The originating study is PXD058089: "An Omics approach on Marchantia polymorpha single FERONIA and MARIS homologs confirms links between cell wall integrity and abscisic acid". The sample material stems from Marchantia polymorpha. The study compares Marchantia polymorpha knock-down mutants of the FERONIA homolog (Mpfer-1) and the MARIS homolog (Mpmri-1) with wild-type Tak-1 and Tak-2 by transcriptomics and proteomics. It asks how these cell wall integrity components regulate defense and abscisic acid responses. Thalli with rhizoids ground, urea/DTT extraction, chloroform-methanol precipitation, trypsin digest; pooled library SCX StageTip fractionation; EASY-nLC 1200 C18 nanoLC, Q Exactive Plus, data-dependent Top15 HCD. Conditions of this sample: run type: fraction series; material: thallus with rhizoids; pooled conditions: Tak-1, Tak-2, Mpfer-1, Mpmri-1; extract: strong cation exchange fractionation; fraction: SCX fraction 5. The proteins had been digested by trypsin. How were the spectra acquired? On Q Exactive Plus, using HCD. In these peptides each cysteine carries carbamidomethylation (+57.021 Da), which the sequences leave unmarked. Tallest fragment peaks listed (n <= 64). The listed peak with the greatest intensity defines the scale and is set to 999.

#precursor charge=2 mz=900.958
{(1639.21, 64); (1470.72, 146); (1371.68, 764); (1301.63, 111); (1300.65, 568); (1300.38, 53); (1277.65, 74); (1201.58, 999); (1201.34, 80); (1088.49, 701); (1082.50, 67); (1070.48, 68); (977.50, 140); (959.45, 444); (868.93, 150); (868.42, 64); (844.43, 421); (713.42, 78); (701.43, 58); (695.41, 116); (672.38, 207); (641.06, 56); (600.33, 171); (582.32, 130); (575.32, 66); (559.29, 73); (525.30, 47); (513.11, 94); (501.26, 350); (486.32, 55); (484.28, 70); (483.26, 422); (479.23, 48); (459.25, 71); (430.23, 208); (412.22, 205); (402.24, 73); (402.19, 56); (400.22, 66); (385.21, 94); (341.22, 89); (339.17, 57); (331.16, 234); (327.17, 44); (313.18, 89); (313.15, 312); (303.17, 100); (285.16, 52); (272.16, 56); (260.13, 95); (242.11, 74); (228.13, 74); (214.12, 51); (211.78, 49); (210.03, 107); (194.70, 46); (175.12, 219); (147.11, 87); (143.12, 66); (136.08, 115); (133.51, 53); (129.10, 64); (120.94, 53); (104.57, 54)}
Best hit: TGTAVAVLEDGDLQQQR
How sure: near certain
Other candidates: -
Calculated mass: 1799.9014 Da; Share of listed intensity explained: 71%; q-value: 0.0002; From protein: EamA domain-containing protein (AXG93_3105s1040, A0A176WJ83); Residues: 164-180; Protein's organism: Marchantia polymorpha; Neutral mass: 1799.901 Da; Order taken from the database: T1-T3, G11-D12
Ions assigned: y1 = 175.12, b3-H2O = 242.11, b3 = 260.13, y2 = 303.17, b4-H2O = 313.15, b4 = 331.16, internal AVAV = 341.22, a5 = 402.24, b5-H2O = 412.22, b5 = 430.23, b6-H2O = 483.26, b6 = 501.26, y4 = 559.29, b7-H2O = 582.32, b7 = 600.33, y5 = 672.38, b8-H2O = 695.41, b8 = 713.42, y7 = 844.43, y8 = 959.45, y9-H2O = 1070.48, y9 = 1088.49, y10 = 1201.58, y11 = 1300.65, y12 = 1371.68